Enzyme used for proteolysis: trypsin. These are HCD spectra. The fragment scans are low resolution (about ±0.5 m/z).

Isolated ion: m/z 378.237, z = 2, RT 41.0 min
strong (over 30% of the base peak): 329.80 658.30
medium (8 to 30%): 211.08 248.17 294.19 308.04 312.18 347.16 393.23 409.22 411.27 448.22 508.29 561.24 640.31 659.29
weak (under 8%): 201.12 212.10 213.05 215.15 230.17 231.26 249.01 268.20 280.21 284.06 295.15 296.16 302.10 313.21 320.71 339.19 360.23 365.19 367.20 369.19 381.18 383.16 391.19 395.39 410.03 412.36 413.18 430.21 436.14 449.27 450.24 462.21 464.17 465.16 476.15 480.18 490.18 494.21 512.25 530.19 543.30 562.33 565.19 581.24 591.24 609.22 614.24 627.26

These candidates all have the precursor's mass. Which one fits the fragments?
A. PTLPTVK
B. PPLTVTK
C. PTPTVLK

Answer: B

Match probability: 0.99
Assignments: y2-H2O+ at 230.17 | y2+ at 248.17 | b3+ at 308.04 | y6++ at 329.80 | y3+ at 347.16 | b4-H2O+ at 391.19 | b4+ at 409.22 | b4+ iso1 at 410.03 | y4-H2O+ at 430.21 | y4+ at 448.22 | y4+ iso1 at 449.27 | b5-H2O+ at 490.18 | b5+ at 508.29 | y5-H2O+ at 543.30 | y5+ at 561.24 | y5+ iso1 at 562.33 | b6-H2O+ at 591.24 | b6+ at 609.22 | y6-H2O+ at 640.31 | y6+ at 658.30 | y6+ iso1 at 659.29